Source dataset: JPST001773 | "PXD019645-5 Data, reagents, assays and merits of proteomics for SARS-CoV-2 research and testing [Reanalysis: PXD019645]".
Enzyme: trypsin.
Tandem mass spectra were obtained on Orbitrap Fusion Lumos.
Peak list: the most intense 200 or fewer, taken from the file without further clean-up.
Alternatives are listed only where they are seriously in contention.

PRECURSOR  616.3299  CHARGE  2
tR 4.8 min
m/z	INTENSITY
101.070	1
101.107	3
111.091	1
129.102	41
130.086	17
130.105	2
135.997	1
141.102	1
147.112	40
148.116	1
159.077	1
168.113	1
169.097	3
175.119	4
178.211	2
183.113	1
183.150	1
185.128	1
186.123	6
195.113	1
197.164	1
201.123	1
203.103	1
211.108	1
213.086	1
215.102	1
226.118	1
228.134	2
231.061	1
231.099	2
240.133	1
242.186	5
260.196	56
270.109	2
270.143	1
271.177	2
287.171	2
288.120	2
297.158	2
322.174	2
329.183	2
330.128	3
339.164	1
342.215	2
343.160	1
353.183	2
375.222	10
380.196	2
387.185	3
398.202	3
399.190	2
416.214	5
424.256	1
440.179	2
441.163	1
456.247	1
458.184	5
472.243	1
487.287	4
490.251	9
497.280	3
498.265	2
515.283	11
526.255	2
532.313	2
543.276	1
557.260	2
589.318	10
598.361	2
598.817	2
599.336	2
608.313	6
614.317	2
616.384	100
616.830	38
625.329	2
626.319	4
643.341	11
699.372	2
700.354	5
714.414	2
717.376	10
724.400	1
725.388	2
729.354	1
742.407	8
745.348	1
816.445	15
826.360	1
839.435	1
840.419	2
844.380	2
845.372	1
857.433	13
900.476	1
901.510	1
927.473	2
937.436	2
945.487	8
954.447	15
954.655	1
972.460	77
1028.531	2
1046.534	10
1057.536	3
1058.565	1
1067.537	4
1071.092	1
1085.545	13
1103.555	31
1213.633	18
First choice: KGTEVQVDDIK 0.99
Molecular formula: C52H90N14O20; Theoretical neutral mass: 1230.6456 Da; Intensity explained: 69%; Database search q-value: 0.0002; Order not fixed by the main ion series: none
Annotation: Q immonium 101.070, a1 101.107, y1-H2O 129.102, y1-NH3 130.086, y1-H2O isotope 130.105, y1 147.112, y1 isotope 148.116, internal GT 159.077, b2-H2O 168.113, b2-NH3 169.097, b2 186.123, internal TE-CO 203.103, internal TE-H2O 213.086, internal VD 215.102, internal VQ 228.134, internal DD 231.061, internal TE 231.099, y2-H2O 242.186, y2 260.196, internal GTE-H2O 270.109, b3-NH3 270.143, b3 287.171, internal GTE 288.120, b6^2 322.174, internal VDD 330.128, internal QVD 343.160, y3 375.222, internal GTEV 387.185, b4-H2O 398.202, b4-NH3 399.190, b4 416.214, internal EVQV 456.247, internal QVDD 458.184, y4-H2O 472.243, a5 487.287, y4 490.251, b5 515.283, b10^2 543.276, y5 589.318, b6-H2O 625.329, b6-NH3 626.319, b6 643.341, y6-H2O 699.372, y6-NH3 700.354, a7 714.414, y6 717.376, b7-H2O 724.400, b7-NH3 725.388, b7 742.407, y7 816.445, b8 857.433, y8-H2O 927.473, y8 945.487, b9-H2O 954.447, b9 972.460, y9-H2O 1028.531, y9 1046.534, b10-H2O 1067.537, b10 1085.545, y10 1103.555